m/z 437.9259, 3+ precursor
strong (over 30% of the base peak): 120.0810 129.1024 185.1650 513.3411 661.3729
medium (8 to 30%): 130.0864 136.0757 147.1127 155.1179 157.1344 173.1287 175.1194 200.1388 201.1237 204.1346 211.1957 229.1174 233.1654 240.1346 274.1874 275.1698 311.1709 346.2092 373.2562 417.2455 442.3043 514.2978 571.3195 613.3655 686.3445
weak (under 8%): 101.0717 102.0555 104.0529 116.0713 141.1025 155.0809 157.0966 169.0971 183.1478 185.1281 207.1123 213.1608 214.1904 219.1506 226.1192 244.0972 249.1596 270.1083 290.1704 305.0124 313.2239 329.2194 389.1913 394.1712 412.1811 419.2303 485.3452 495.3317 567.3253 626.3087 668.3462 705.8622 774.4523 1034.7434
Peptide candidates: {"KLSIAIDGPAAAGK": "99%"}
PTMs: none
Calculated mass: 1310.7558 Da
Mass error: +0.1 ppm
Intensity explained: 44%
Bond coverage: 11 of 13
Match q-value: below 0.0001
Protein: Cytidylate kinase (cmk, P38493)
Position in protein: 4-17
Neutral mass: 1310.756 Da
Fragment assignments:
mz,ion
129.1024,y1-H2O
513.3411,b5
417.2455,y5
147.1127,y1
346.2092,y4
275.1698,y3
130.0864,y1-NH3
204.1346,y2
442.3043,b4
571.3195,y7
514.2978,y6
686.3445,y8
240.1346,internal PAA
311.1709,internal PAAA
495.3317,b5-H2O
485.3452,a5
226.1192,internal GPA
214.1904,a2
270.1083,internal DGP
668.3462,y8-H2O
329.2194,b3

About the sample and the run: The biological source of the sample is Bacillus subtilis subsp. subtilis str. 168. Sample details: strain: 168. Enzymatic digestion was performed using trypsin. The experiment used Q Exactive as its mass spectrometer.